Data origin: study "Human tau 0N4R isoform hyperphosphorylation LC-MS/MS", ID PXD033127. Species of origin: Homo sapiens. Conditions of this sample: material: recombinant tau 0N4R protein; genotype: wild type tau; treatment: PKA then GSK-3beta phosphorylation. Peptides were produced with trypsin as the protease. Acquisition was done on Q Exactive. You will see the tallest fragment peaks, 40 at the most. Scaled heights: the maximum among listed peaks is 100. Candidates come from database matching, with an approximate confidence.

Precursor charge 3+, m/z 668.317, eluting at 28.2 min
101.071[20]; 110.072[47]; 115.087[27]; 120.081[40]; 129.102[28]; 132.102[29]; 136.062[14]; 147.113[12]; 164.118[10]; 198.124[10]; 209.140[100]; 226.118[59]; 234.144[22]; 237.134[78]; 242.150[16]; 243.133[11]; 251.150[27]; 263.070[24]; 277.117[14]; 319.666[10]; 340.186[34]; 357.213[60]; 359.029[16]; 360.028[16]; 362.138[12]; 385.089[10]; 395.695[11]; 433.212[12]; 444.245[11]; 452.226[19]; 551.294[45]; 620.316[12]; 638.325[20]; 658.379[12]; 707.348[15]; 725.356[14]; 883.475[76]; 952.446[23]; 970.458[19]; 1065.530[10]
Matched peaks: 101.071: imm(Q), 110.072: imm(H), 132.102: y1, 242.150: y2-H2O, 243.133: y2-NH3, 251.150: b2, 319.666: b6²⁺, 340.186: y3-NH3, 357.213: y3, 362.138: DM(+15.99)V internal, 433.212: b9-H2O²⁺, 444.245: y4, 452.226: b4, 551.294: b5, 620.316: b6-H2O, 638.325: b6, 707.348: b7-H2O, 725.356: b7, 952.446: b10-H2O, 970.458: b10, 1065.530: b11-H2O
Best candidate: HLSNVSSTGSIDM(+15.99)VDSPQL (0.99)
PTMs: oxidation on M13 | Calculated mass: 2001.9313 Da | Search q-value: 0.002 | From protein: Microtubule-associated protein tau (MAPT, P10636) | Species: Homo sapiens | Peptide ends: one end was not made by the enzyme